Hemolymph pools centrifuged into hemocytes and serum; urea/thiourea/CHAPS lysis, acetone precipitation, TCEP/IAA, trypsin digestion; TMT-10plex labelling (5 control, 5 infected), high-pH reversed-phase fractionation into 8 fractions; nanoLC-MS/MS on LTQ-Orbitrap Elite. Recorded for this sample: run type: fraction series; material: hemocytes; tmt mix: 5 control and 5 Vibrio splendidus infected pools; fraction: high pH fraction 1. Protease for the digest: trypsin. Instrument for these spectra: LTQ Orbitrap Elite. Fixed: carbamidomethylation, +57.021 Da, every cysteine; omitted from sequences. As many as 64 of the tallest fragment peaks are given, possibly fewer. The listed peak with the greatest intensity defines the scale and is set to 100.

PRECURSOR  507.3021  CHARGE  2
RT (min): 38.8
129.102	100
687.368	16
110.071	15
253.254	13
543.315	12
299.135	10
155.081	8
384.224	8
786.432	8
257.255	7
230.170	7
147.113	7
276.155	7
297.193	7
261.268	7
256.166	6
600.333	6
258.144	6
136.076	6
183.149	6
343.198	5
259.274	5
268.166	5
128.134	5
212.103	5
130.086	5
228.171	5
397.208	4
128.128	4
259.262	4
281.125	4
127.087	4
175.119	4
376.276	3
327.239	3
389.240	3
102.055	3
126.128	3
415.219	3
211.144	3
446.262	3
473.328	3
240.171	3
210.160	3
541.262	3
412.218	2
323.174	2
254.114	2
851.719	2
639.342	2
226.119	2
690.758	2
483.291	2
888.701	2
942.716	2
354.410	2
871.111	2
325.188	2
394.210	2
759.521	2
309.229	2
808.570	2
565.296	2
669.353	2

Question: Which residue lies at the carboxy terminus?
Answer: Lysine, written K.

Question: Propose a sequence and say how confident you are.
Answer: VKVSGPGLEK, 0.99

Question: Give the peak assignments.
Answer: 147.113 (y1) | 276.155 (y2) | 389.240 (y3) | 446.262 (y4) | 543.315 (y5) | 600.333 (y6) | 687.368 (y7) | 786.432 (y8) | 228.171 (b2) | 327.239 (b3) | 129.102 (y1-H2O) | 130.086 (y1-NH3) | 258.144 (y2-H2O) | 669.353 (y7-H2O) | 210.160 (b2-H2O) | 211.144 (b2-NH3) | 309.229 (b3-H2O) | 212.103 (internal GPG) | 268.166 (internal PGL) | 299.135 (internal SGPG) | 325.188 (internal GPGL) | 397.208 (internal PGLE) | 102.055 (E immonium)